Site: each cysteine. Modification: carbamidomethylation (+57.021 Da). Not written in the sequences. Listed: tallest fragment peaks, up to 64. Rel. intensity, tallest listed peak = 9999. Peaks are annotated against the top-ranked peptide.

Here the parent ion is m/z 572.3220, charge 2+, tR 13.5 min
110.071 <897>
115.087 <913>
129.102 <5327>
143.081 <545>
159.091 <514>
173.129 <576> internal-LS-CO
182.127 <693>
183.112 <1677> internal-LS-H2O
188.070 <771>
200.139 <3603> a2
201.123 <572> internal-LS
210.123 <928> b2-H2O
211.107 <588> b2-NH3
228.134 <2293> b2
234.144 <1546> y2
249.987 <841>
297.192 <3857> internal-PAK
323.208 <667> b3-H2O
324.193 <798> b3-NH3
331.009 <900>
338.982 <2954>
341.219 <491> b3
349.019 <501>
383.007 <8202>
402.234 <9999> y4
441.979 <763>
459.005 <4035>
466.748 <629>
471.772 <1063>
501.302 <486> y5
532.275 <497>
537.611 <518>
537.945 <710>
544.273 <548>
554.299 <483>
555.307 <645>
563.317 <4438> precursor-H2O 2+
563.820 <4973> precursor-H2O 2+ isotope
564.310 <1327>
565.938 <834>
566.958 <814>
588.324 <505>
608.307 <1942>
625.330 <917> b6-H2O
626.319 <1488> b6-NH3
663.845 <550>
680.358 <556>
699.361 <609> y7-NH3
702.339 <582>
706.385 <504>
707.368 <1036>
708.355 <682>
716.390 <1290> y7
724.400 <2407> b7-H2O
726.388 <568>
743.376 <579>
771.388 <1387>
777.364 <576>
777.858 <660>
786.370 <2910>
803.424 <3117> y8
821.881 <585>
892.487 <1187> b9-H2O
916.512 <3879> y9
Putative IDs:
1) QVLSNTVPAKS (99%)
Chemical formula: C49H86N14O17 | Explained intensity: 51% | From protein: Kappa-casein (CSN3, P02668) | Protein positions: 98-108 | Measured neutral mass: 1142.629 Da | Cleavage: one end was not made by the enzyme | Residues the ladder does not order: Q1-V2, N5-T6, P8-A9, K10-S11

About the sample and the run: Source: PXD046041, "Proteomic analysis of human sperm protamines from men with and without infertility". The sample analysed here came from Homo sapiens. Conditions of this sample: material: sperm; extract: acid-extracted protamines, gel bands of protamine 1 and 2. Proteins were digested with chymotrypsin. Acquisition was done on Orbitrap Fusion Lumos.